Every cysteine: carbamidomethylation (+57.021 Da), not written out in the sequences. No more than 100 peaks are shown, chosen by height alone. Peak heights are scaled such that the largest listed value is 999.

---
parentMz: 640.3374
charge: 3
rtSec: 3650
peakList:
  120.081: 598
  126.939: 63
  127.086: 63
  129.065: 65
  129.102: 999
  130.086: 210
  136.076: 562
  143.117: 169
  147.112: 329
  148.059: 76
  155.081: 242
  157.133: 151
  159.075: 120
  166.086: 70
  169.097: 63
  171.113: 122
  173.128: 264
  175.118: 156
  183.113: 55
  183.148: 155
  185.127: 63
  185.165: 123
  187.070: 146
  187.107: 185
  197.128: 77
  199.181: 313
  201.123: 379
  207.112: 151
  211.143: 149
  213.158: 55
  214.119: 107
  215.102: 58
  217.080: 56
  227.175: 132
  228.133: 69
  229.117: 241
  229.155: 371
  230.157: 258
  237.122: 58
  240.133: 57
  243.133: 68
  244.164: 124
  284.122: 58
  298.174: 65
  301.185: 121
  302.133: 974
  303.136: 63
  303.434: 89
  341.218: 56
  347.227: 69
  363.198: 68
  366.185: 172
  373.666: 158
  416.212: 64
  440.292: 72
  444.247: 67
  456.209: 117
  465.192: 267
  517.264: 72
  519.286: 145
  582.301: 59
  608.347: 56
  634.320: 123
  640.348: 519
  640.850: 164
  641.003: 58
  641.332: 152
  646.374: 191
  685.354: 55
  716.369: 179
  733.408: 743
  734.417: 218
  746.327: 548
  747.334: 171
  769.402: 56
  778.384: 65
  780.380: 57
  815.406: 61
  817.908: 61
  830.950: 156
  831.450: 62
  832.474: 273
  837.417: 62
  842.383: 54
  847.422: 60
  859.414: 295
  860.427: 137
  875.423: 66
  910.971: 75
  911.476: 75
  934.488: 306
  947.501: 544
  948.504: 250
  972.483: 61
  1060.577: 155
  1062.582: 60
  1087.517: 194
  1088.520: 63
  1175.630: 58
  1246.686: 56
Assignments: 129.102 y1-18 | 130.086 y1-17 | 147.112 y1 | 284.122 DVS-18 internal | 302.133 DVS internal | 303.136 DVS internal M+1 | 347.227 y3 | 373.666 b7^2 | 517.264 b5 | 646.374 y6 | 716.369 y7-17 | 733.408 y7 | 734.417 y7 M+1 | 746.327 b7 | 747.334 b7 M+1 | 778.384 b15-17^2 | 832.474 y8 | 842.383 b8-17 | 859.414 b8 | 947.501 y9 | 948.504 y9 M+1 | 972.483 b9 | 1060.577 y10 | 1087.517 b10 | 1088.520 b10 M+1
Putative peptide: SSKDVNDLLDVSGELSLK
P(correct): 99%
Close rivals: none
Theoretical neutral mass: 1917.9895 Da | Precursor mass error: +0.5 ppm | Bond coverage: 9 of 17 | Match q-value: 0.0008 | Residues whose order the peaks leave open: S1-V5, N6-D7, G13-L15, S16-L17

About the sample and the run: The protease here was trypsin. The fragmentation method was HCD.